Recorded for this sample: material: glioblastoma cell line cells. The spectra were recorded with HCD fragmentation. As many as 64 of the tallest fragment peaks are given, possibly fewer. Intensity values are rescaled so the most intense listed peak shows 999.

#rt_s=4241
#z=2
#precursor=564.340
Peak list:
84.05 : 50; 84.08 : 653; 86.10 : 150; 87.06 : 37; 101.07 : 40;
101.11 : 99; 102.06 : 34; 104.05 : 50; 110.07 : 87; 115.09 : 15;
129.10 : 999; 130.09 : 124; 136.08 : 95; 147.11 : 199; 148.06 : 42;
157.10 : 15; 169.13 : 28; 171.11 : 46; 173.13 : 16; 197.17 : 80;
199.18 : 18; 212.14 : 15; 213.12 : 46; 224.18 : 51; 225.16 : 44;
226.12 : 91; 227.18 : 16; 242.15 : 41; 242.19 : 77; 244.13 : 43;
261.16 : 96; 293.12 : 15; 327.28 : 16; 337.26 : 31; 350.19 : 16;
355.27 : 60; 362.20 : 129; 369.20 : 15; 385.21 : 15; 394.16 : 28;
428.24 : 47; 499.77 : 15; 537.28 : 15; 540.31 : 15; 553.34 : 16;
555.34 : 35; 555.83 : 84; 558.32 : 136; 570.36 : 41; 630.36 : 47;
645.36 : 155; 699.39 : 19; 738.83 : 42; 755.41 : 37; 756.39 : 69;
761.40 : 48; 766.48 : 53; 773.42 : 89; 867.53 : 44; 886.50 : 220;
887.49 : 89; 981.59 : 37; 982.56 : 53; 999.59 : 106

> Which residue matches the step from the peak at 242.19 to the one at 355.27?
A difference of 113.08 is observed; it matches leucine or isoleucine (L/I), residue mass 113.08.

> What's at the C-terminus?
K (lysine).

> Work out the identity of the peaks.
y1 +K at 147.11, y2 +N at 261.16, y3 +T at 362.20, y5 +PV at 558.32, y6 +S at 645.36, y7 +Q at 773.42, y8 +I at 886.50, y9 +L at 999.59, b2 +KL at 242.19, b3 +I at 355.27, b5 +QS at 570.36, b7 +PV at 766.48, b8 +T at 867.53, y1-H2O at 129.10, y1-NH3 at 130.09, y2-NH3 at 244.13, y5-H2O at 540.31, y7-H2O at 755.41, y7-NH3 at 756.39, y9-NH3 at 982.56, b2-H2O at 224.18, b2-NH3 at 225.16, b3-H2O at 337.26, b5-NH3 at 553.34, a1 at 101.11, a3 at 327.28, prec-H2O++ at 555.34, prec-NH3++ at 555.83, int LI-CO at 199.18, int LI at 227.18, int IQ at 242.15, int SPVT at 385.21, immonium Q-NH3 at 84.05, immonium K-NH3 at 84.08, immonium L/I at 86.10, immonium N at 87.06, immonium Q at 101.07

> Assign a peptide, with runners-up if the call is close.
KLIQSPVTNK [fairly high]